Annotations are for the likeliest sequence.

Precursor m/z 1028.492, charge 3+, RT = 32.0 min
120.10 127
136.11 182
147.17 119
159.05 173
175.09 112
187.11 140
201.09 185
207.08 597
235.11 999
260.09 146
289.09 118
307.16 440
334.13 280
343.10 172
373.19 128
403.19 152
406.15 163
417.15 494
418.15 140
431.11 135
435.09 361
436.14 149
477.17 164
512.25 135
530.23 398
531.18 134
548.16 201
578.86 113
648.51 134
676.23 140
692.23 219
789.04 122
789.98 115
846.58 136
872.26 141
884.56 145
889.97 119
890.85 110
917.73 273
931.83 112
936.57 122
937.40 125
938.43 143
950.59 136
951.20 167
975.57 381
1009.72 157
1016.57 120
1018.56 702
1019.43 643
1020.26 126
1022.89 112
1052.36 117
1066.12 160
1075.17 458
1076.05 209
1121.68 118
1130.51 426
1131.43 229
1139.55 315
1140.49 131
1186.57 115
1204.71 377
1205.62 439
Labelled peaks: 120.10 imm. F; 147.17 y(1)+; 207.08 a(2)+; 235.11 b(2)+; 289.09 y(2)-H2O+; 307.16 y(2)+; 334.13 b(3)+; 403.19 y(7)++; 406.15 y(3)+; 417.15 b(4)-H2O+; 418.15 b(4)-H2O+ 13C; 435.09 b(4)+; 477.17 y(4)+; 530.23 b(5)-H2O+; 531.18 b(5)-H2O+ 13C; 548.16 b(5)+; 676.23 b(6)+; 692.23 y(6)+; 789.04 y(13)++; 846.58 y(14)++; 889.97 y(15)++; 936.57 y(8)+; 950.59 y(25)+++; 1018.56 y(18)++; 1075.17 y(19)++; 1204.71 y(21)++
Top hit: SFVTLQMQISGLSDKEMHDMLSQAVC[Carbamidomethyl]K - very strong
Molecular formula: C130H215N35O43S4
Theoretical neutral mass: 3082.4596 Da
Share of listed intensity explained: 51%
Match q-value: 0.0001
Source protein: Integrator complex subunit 3 (IntS3, Q7PLS8)
Protein's organism: Drosophila melanogaster

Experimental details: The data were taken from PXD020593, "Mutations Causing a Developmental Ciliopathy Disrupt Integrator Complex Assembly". Species in the dataset: Drosophila melanogaster and Homo sapiens. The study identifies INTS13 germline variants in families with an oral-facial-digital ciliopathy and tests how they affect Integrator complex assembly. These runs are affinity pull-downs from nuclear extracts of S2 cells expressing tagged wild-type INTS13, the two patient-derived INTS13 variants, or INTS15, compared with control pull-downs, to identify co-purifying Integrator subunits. Sample conditions: strain: S2. Protease: trypsin. For these measurements the instrument was Orbitrap Fusion. MS2 resolution: low (0.5 m/z tolerance).